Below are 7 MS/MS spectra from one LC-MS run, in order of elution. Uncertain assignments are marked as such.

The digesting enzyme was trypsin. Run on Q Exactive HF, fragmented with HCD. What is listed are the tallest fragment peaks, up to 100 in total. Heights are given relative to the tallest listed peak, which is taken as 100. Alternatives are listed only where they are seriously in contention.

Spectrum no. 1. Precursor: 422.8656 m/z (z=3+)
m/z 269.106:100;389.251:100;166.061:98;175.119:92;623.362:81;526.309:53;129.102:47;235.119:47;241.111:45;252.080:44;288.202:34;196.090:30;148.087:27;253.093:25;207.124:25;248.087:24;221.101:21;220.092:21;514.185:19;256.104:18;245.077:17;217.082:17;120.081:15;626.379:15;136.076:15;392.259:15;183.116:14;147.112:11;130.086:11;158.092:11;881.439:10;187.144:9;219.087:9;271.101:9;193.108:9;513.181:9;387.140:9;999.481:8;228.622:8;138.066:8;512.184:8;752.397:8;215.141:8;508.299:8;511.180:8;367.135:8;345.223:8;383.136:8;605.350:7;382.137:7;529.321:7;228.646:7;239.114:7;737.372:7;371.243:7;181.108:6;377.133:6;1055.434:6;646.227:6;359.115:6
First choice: MHDEEPHTIR picked at isotope +2, confident
Modified residues: none | Monoisotopic mass: 1263.5666 Da | Explained intensity: 60%
Peak assignments: b2 at 269.106, y3 at 389.251, y1 at 175.119, y5 at 623.362, y4 at 526.309, int. PH at 235.119, a2 at 241.111, y2 at 288.202, int. HD at 253.093, int. PH-CO at 207.124, b4-H2O^2+ at 248.087, int. HT-H2O at 221.101, b4 isotope at 514.185, int. DE at 245.077, int. DE-CO at 217.082, y1-NH3 at 158.092, y7 at 881.439, b4 at 513.181, int. HDEE isotope at 512.184, y6 at 752.397, y4-H2O at 508.299, int. HDEE at 511.180, y5-H2O at 605.350, int. HDE at 382.137, int. HT at 239.114, y3-H2O at 371.243

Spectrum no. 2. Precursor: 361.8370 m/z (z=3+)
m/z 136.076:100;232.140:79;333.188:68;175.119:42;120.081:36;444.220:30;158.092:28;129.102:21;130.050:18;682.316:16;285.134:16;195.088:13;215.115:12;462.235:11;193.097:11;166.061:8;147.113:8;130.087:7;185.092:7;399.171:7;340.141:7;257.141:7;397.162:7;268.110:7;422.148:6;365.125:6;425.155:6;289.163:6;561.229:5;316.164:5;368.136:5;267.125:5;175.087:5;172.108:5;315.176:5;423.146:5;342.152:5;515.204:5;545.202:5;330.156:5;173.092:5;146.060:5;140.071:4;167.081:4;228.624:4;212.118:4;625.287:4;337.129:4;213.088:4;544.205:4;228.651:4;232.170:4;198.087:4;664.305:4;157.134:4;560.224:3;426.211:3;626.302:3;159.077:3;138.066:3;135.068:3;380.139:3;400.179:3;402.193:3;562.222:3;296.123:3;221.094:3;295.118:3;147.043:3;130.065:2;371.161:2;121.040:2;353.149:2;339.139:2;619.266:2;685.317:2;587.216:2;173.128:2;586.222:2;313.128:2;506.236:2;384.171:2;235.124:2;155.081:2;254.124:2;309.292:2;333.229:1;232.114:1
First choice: NFHGYETGR picked at isotope +3, confident
Modified residues: none | Monoisotopic mass: 1079.4785 Da | Explained intensity: 63%
Peak assignments: imm(Y) at 136.076, y2 at 232.140, y3 at 333.188, y1 at 175.119, imm(F) at 120.081, y4-H2O at 444.220, y1-NH3 at 158.092, y6 at 682.316, int. FH at 285.134, int. HG at 195.088, y2-NH3 at 215.115, y4 at 462.235, int. GY-CO at 193.097, b3 at 399.171, int. FH-CO at 257.141, y3-NH3 at 316.164, y3-H2O at 315.176, y5 at 625.287, y6-H2O at 664.305, int. TG at 159.077, int. GY at 221.094, b5 at 619.266

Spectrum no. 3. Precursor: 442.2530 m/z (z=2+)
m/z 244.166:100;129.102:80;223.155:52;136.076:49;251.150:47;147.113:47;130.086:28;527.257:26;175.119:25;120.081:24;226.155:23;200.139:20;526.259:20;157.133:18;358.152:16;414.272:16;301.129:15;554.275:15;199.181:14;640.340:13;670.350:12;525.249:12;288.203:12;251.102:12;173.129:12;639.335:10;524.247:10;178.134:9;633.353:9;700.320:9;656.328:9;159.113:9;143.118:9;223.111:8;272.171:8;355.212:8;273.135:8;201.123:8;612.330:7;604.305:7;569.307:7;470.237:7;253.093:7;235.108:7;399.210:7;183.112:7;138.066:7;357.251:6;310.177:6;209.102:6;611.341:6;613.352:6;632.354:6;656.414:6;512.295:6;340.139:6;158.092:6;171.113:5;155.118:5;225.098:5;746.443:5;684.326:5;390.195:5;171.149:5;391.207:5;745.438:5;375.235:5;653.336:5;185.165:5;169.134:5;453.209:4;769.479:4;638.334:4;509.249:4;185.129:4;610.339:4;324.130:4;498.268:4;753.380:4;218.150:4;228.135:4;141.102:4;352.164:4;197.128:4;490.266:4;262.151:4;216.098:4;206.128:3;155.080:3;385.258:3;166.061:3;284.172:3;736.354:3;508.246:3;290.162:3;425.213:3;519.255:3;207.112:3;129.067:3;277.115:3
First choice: HLGTDIPK picked at isotope +3, fairly confident
Modified residues: none | Monoisotopic mass: 879.4814 Da | Explained intensity: 38%
Peak assignments: y2 at 244.166, y1-H2O at 129.102, a2 at 223.155, b2 at 251.150, y1 at 147.113, y1-NH3 at 130.086, y2-H2O at 226.155, b5 isotope at 525.249, b5 at 524.247, y6-H2O at 612.330, y3 at 357.251, b4-H2O at 391.207, b3-H2O at 290.162

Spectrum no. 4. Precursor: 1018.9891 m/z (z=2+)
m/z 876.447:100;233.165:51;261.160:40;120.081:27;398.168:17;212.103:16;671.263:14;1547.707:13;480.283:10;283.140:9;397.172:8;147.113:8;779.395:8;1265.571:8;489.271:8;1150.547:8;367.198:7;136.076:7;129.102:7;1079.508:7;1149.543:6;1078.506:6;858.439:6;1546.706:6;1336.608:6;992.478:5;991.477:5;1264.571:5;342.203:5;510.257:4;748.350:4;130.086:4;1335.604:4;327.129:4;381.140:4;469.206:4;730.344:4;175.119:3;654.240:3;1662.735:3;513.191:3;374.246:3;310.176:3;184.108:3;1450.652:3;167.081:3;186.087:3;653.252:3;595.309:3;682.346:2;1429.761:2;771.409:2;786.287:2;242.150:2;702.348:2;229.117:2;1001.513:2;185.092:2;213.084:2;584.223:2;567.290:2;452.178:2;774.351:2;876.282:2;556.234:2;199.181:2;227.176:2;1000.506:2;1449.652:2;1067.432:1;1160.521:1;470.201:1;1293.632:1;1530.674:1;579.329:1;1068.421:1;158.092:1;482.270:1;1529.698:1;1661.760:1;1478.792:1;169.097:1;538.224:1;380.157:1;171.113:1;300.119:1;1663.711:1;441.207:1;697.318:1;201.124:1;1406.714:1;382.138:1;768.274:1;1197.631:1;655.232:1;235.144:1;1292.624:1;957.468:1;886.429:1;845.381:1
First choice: FLLDPNADASDPPSDLGYK picked at isotope +2, confident
Modified residues: none | Monoisotopic mass: 2033.9582 Da | Explained intensity: 83% | Protein match: Aminopeptidase (ENPEP, A0A8V0XJV4)
Peak assignments: y8 at 876.447, a2 at 233.165, b2 at 261.160, imm(F) at 120.081, int. DPNA at 398.168, int. PN at 212.103, y15 isotope at 1547.707, y4 at 480.283, int. PNA at 283.140, int. SDPP at 397.172, y1 at 147.113, y7 at 779.395, y12 isotope at 1265.571, b4 at 489.271, y11 isotope at 1150.547, y3 at 367.198, imm(Y) at 136.076, y1-H2O at 129.102, y10 isotope at 1079.508, y11 at 1149.543, y10 at 1078.506, y8-H2O at 858.439, y15 at 1546.706, b13-NH3 at 1336.608, y9 isotope at 992.478, y9 at 991.477, y12 at 1264.571, int. LLD at 342.203, int. PPSDL at 510.257, y1-NH3 at 130.086, y13 at 1335.604, int. DPN at 327.129, int. PNADA at 469.206, b3 at 374.246, y2 at 310.176, int. PN-CO at 184.108, y14 isotope at 1450.652, int. PS-H2O at 167.081, int. NA at 186.087, y5 at 595.309, y6 at 682.346, b7 at 771.409, int. LD at 229.117, int. PS at 185.092, int. PNADAS at 556.234, int. LL-CO at 199.181, int. LL at 227.176, y14 at 1449.652, int. NA-CO at 158.092, int. LG at 171.113, int. SDP at 300.119, int. LD-CO at 201.124, b9 at 957.468, b8 at 886.429

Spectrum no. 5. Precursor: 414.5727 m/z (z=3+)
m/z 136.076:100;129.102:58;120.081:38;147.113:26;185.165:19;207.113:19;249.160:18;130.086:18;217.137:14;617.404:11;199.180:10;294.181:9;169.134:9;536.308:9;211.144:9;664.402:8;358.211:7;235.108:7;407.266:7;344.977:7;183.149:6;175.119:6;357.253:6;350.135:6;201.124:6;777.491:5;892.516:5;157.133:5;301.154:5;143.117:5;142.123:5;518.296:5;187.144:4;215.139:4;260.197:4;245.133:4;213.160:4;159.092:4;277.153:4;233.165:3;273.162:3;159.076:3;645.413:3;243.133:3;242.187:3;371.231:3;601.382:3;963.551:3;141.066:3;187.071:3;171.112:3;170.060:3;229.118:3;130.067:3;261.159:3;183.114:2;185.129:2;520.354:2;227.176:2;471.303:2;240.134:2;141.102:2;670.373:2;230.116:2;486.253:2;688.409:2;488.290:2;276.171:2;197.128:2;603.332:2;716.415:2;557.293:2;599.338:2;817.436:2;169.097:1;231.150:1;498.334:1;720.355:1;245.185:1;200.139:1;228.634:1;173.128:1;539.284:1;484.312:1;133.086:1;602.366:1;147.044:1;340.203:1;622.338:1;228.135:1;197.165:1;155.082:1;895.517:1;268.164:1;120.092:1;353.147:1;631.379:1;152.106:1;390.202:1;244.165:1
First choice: LYADLKELFK picked at isotope +2, confident
Modified residues: none | Monoisotopic mass: 1238.6911 Da | Explained intensity: 63%
Peak assignments: imm(Y) at 136.076, y1-H2O at 129.102, imm(F) at 120.081, y1 at 147.113, int. YA-CO at 207.113, a2 at 249.160, y1-NH3 at 130.086, y2 at 294.181, y4 at 536.308, y5 at 664.402, int. YA at 235.108, y3 at 407.266, int. YAD at 350.135, int. DL-CO at 201.124, y6 at 777.491, y7 at 892.516, y4-H2O at 518.296, int. EL-CO at 215.139, b2 at 277.153, int. LF-CO at 233.165, int. AD-CO at 159.076, int. EL at 243.133, int. LK at 242.187, int. LKE at 371.231, y8 at 963.551, int. AD at 187.071, int. DL at 229.118, int. LF at 261.159, int. DLKE at 486.253, y2-H2O at 276.171, int. LKEL at 484.312, int. ELF at 390.202

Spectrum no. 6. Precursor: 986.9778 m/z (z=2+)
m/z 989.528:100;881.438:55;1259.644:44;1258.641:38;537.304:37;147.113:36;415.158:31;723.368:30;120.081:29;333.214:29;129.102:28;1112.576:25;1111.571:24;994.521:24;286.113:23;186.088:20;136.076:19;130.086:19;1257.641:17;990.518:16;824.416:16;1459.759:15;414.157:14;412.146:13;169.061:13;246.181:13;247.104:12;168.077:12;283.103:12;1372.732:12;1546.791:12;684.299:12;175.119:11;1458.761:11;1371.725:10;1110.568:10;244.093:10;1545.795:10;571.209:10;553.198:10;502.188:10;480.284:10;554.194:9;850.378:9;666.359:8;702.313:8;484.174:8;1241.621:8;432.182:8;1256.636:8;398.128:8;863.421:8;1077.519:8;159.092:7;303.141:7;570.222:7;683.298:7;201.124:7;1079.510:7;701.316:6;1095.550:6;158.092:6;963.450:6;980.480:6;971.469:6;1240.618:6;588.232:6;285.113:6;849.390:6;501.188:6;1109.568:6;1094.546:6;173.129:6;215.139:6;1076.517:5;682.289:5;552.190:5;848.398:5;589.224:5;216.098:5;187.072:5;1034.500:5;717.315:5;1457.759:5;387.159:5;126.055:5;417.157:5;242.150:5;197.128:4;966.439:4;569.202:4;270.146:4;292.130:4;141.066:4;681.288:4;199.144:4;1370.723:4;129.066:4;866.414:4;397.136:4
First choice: QGNESSIFNLGTGEGFSVK picked at isotope +2, leaning; or QGNESSIFN[Deamidated]LGTGEGFSVK picked at isotope +1, doubtful
A deamidated peptide is hard to tell from a heavier isotope of the unmodified one.
Peak assignments (first sequence): y9 at 881.438, y5 at 537.304, y1 at 147.113, y7 at 723.368, imm(F) at 120.081, y3 at 333.214, y1-H2O at 129.102, y10 at 994.521, b2 at 186.088, y1-NH3 at 130.086, y8 at 824.416, b4-NH3 at 412.146, b2-NH3 at 169.061, y2 at 246.181, b2-H2O at 168.077, b3-NH3 at 283.103, int. GEG at 244.093, y4 at 480.284, y9-H2O at 863.421, a2 at 158.092, int. GTG at 216.098, int. GFS at 292.130

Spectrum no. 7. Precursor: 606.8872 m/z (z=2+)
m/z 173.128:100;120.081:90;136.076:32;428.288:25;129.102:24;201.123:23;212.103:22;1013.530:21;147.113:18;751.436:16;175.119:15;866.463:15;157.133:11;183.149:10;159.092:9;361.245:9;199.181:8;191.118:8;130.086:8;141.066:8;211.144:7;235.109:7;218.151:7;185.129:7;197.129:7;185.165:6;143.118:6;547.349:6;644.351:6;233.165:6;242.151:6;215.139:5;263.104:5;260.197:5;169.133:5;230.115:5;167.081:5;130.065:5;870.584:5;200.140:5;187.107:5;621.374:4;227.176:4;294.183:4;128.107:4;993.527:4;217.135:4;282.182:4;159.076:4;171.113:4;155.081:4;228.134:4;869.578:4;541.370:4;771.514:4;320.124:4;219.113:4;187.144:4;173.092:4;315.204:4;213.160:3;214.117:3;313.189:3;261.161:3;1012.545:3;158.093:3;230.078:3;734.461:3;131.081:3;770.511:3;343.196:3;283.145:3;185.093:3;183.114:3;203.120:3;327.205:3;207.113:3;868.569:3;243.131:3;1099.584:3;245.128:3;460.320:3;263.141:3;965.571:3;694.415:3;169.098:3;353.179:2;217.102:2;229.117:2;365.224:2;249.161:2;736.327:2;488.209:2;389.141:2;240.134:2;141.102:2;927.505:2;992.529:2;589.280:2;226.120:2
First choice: GTAIVNLLPLAK picked at isotope +3, confident
Modified residues: none | Monoisotopic mass: 1208.7493 Da | Explained intensity: 21%
Peak assignments: y4 at 428.288, y1-H2O at 129.102, y2-NH3 at 201.123, b3-H2O at 212.103, y1 at 147.113, y1-NH3 at 130.086, b2-H2O at 141.066, y2 at 218.151, b3 at 230.115, y2-H2O at 200.140, b2 at 159.076, y5 at 541.370, a4 at 315.204, a2 at 131.081, b4 at 343.196